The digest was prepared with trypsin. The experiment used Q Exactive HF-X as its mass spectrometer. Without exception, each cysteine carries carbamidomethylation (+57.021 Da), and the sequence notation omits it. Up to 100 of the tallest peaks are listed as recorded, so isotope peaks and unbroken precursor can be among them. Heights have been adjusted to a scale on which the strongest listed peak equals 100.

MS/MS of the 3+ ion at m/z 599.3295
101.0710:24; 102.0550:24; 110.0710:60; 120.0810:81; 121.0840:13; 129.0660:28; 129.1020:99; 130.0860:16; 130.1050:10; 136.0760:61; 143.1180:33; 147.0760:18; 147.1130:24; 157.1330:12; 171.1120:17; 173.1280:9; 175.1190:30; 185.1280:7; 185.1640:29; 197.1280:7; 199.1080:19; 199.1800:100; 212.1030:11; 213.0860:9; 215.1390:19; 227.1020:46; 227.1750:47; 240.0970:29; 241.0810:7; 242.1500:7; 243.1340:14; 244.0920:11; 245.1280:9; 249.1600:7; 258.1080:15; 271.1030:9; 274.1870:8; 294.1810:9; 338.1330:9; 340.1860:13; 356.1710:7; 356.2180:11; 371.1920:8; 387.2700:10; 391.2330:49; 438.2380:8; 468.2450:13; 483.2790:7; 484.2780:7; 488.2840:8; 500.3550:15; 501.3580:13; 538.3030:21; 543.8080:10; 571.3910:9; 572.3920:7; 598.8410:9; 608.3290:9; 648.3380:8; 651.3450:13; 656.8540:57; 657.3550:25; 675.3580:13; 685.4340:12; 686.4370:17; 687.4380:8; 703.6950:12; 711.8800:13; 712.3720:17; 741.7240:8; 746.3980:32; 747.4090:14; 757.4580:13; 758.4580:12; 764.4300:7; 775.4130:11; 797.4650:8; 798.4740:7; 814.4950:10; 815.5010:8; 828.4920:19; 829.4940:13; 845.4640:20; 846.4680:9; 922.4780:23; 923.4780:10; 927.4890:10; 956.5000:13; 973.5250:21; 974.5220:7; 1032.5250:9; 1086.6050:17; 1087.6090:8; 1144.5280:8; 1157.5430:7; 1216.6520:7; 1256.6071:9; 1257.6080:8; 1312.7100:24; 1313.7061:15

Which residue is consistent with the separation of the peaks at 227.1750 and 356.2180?
The two peaks differ by 129.0430; this matches glutamate (E), residue mass 129.0426.

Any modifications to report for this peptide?
None.

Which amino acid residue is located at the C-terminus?
Lysine (K)

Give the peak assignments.
147.1130 [y(1) +K]; 294.1810 [y(2) +F]; 391.2330 [y(3) +P]; 538.3030 [y(4) +F]; 675.3580 [y(5) +H]; 746.3980 [y(6) +A]; 845.4640 [y(7) +V]; 973.5250 [y(8) +Q]; 1086.6050 [y(9) +I]; 543.8080 [y(9)++]; 608.3290 [y(10)++ +E]; 1312.7100 [y(11) +P]; 656.8540 [y(11)++]; 227.1750 [b(2) +LL]; 356.2180 [b(3) +E]; 484.2780 [b(4) +Q]; 129.1020 [y(1)-H2O]; 130.0860 [y(1)-NH3]; 956.5000 [y(8)-NH3]; 648.3380 [y(11)-NH3++]; 711.8800 [y(12)-H2O++]; 712.3720 [y(12)-NH3++]; 199.1800 [a(2)]; 340.1860 [internal PEI]; 356.1710 [internal AHF]; 371.1920 [internal LEQ]; 468.2450 [internal LEQP]; 101.0710 [imm(Q)]; 102.0550 [imm(E)]; 110.0710 [imm(H)]; 120.0810 [imm(F)]; 121.0840 [imm(F) M+1]; 130.1050 [y(1)-H2O M+1]; 657.3550 [y(11)++ M+1]; 846.4680 [y(7) M+1]; 974.5220 [y(8) M+1]; 1087.6090 [y(9) M+1]; 1313.7061 [y(11) M+1]

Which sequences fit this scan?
{"LLEQPEIQVAHFPFK": "99%"}

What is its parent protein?
Alpha-2-antiplasmin (SERPINF2, P08697, Homo sapiens), residues 279 to 293.

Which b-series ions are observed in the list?
b2, b3 and b4.

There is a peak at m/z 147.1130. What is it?
The annotation at m/z 147.1130 is y(1), which stands for the last residue (K), charge 1+.